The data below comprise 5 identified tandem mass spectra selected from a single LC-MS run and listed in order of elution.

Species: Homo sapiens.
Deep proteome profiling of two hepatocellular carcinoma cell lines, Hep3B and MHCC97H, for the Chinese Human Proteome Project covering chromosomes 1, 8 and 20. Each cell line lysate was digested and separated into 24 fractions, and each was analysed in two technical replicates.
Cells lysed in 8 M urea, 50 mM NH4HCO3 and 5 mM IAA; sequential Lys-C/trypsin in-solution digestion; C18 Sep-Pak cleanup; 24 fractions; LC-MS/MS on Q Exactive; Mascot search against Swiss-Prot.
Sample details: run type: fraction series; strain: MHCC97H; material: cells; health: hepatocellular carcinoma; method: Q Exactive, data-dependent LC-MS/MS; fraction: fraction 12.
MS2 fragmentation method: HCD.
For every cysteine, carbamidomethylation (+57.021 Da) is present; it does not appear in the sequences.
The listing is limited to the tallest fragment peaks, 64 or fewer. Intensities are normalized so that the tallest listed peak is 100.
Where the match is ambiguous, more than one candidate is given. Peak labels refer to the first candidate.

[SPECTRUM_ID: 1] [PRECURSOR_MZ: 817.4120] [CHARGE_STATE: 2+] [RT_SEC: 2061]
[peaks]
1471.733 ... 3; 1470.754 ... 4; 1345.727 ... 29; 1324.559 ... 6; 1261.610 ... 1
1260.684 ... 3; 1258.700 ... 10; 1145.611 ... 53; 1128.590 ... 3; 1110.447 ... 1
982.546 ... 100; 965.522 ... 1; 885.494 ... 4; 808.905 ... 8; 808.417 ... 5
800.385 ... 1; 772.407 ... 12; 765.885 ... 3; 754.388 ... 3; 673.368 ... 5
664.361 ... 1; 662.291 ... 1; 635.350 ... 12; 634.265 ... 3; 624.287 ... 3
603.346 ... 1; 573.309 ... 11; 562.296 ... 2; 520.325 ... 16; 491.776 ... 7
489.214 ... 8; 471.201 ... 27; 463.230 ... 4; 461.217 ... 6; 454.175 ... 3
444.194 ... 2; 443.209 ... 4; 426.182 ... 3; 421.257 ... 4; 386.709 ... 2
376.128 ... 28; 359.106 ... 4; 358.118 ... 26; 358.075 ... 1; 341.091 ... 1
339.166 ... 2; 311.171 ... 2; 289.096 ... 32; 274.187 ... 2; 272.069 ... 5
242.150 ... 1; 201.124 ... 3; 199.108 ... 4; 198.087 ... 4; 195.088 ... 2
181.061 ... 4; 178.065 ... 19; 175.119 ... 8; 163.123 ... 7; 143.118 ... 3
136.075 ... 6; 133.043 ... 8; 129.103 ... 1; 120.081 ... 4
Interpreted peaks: 175.119 y1, 274.187 y2, 421.257 y3, 520.325 y4, 635.350 y5, 772.407 y6, 386.709 y6(2+), 885.494 y7, 982.546 y8, 491.776 y8(2+), 1145.611 y9, 573.309 y9(2+), 1258.700 y10, 1345.727 y11, 673.368 y11(2+), 289.096 b2, 376.128 b3, 489.214 b4, 965.522 y8-NH3, 1128.590 y9-NH3, 664.361 y11-H2O(2+), 272.069 b2-NH3, 358.118 b3-H2O, 359.106 b3-NH3, 471.201 b4-H2O, 634.265 b5-H2O, 133.043 a1, 461.217 a4, 808.905 prec-NH3(2+), 201.124 int. SI, 463.230 int. PLHD, 562.296 int. PLHDV, 120.081 imm F, 136.075 imm Y
ID: CQSIYPLHDVFVR (very strong)
Taxon: Homo sapiens

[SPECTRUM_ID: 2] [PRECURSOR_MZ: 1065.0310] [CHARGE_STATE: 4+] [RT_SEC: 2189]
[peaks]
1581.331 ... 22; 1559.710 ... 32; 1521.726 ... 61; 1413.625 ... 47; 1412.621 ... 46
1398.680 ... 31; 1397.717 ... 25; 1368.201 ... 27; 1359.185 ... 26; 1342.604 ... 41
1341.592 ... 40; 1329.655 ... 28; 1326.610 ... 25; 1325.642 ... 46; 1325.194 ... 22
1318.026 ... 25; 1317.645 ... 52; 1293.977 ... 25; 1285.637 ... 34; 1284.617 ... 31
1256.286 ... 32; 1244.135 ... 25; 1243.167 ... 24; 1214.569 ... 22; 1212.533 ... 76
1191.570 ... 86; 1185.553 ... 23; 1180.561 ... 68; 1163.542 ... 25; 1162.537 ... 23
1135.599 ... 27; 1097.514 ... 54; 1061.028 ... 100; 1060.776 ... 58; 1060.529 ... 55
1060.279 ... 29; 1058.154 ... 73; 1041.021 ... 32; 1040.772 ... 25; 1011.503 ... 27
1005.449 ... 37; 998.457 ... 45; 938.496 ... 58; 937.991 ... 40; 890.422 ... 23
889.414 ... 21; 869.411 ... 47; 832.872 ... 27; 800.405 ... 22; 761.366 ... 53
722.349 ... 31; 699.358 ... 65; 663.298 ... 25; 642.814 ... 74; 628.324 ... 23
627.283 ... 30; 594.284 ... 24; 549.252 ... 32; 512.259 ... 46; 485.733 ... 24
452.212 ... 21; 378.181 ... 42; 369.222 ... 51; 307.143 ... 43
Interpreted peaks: 307.143 y2, 378.181 y3, 628.324 y5, 699.358 y6, 800.405 y7, 1097.514 y9, 549.252 y9(2+), 1212.533 y10, 663.298 y11(2+), 1521.726 y13, 761.366 y13(2+), 1191.570 y22(2+), 452.212 b4, 594.284 b6, 722.349 b7, 869.411 b8, 1185.553 b11, 1284.617 b12, 1397.717 b13, 937.991 b17(2+), 1135.599 b21(2+), 1243.167 b24(2+), 1368.201 b26(2+), 1359.185 b26-H2O(2+), 1060.279 prec-H2O(4+), 1060.529 prec-NH3(4+), 938.496 b17(2+) M+1, 1060.776 prec-NH3(4+) M+1, 1061.028 prec-NH3(4+) M+2
ID: PPQEAAQFTSQVIILNHPGQISAGYSPVIDCHTAHIACK at M+1 (strong)
Taxon: Homo sapiens

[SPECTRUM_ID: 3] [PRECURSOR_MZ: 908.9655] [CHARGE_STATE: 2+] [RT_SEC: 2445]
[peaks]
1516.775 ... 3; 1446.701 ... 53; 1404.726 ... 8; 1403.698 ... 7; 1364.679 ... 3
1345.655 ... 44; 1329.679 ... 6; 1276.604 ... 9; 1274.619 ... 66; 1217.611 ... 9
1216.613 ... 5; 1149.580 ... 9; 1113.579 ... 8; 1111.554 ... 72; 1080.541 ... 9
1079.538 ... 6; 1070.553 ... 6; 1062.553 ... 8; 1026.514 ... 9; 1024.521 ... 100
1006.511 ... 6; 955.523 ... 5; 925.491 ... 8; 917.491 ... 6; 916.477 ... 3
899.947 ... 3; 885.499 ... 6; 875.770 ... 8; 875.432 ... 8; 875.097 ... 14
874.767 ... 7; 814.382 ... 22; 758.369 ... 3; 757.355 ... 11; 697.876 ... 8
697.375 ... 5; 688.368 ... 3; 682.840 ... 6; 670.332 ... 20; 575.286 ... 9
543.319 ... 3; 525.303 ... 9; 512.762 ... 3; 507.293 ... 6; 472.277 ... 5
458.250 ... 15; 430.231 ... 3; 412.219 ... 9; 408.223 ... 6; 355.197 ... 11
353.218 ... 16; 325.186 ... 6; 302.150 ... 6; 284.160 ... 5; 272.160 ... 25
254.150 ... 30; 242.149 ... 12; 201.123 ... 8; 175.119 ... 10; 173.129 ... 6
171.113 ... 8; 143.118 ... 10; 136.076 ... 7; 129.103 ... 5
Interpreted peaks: 302.150 y2, 458.250 y3, 670.332 y5, 757.355 y6, 814.382 y7, 1024.521 y9, 512.762 y9(2+), 1111.554 y10, 1274.619 y11, 1345.655 y12, 1446.701 y13, 171.113 b2, 272.160 b3, 472.277 b5, 543.319 b6, 1006.511 y9-H2O, 254.150 b3-H2O, 353.218 b4-H2O, 525.303 b6-H2O, 688.368 b7-H2O, 143.118 a2, 173.129 int. TV-CO, 201.123 int. TV, 355.197 int. SPLG, 136.076 imm Y
ID: GITVTAYSPLGSPDRPW (very strong)

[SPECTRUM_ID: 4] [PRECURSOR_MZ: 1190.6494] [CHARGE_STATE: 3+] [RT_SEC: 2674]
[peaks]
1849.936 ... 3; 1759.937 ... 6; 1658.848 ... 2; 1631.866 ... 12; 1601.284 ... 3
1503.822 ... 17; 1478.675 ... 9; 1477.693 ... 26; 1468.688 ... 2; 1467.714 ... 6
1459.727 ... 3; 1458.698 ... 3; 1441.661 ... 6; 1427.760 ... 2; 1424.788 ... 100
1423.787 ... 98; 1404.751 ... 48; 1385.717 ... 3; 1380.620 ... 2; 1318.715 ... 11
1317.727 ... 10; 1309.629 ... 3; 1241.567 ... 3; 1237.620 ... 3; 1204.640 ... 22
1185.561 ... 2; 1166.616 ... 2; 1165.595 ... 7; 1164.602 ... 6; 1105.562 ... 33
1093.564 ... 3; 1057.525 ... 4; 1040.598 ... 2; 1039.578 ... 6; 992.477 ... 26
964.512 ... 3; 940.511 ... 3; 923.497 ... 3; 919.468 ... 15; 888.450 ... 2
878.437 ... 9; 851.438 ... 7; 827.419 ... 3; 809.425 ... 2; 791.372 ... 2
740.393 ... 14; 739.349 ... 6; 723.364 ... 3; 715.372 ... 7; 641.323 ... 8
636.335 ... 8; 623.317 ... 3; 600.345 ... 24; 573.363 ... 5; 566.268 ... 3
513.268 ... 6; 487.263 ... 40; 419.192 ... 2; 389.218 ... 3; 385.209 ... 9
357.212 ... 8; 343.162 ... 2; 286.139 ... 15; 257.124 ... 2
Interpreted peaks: 487.263 y4, 600.345 y5, 715.372 y6, 878.437 y7, 992.477 y8, 1105.562 y9, 1204.640 y10, 1317.727 y11, 1404.751 y12, 1503.822 y13, 1631.866 y14, 1759.937 y15, 286.139 int. GID, 343.162 int. DVQ, 385.209 int. GIDV
ID: SSRVLITTDLLARGIDVQQVSLVINYDLPTNR (strong)

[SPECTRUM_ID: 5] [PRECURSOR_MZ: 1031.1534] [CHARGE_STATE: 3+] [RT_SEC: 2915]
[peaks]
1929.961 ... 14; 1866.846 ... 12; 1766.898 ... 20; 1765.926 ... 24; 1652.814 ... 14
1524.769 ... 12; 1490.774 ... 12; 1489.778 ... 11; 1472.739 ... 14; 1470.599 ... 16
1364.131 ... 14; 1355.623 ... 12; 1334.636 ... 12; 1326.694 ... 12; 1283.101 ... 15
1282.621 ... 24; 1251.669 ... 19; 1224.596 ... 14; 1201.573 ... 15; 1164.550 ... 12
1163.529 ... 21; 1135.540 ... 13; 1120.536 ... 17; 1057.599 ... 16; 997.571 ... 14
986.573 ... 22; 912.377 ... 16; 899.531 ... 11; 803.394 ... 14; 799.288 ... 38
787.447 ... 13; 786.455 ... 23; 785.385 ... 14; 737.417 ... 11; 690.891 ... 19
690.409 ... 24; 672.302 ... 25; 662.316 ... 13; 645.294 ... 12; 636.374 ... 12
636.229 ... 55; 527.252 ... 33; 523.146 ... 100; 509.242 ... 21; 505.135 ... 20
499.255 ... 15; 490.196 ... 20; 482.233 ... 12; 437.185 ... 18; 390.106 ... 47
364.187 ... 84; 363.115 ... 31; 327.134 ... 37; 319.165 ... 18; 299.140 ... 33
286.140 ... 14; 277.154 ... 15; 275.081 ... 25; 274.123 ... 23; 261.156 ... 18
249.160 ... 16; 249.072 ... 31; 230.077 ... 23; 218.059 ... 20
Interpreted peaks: 249.072 y2, 363.115 y4, 523.146 y5, 636.229 y6, 799.288 y7, 912.377 y8, 1224.596 y11, 1364.131 y23(2+), 364.187 b3, 527.252 b4, 803.394 b6, 1866.846 b15, 505.135 y5-H2O, 1334.636 y12-H2O, 1135.540 y20-H2O(2+), 1355.623 y23-NH3(2+), 509.242 b4-H2O, 672.302 b5-H2O, 785.385 b6-H2O, 499.255 a4, 218.059 int. CG, 230.077 int. GGD, 249.160 int. LY-CO, 274.123 int. LC, 275.081 int. CGG, 277.154 int. LY, 299.140 int. YY-CO, 327.134 int. YY, 390.106 int. CGGD, 437.185 int. YLC, 490.196 int. YYY
ID: SLYYYIQQDTKGDYQKALLYLCGGDD at M+1 (strong)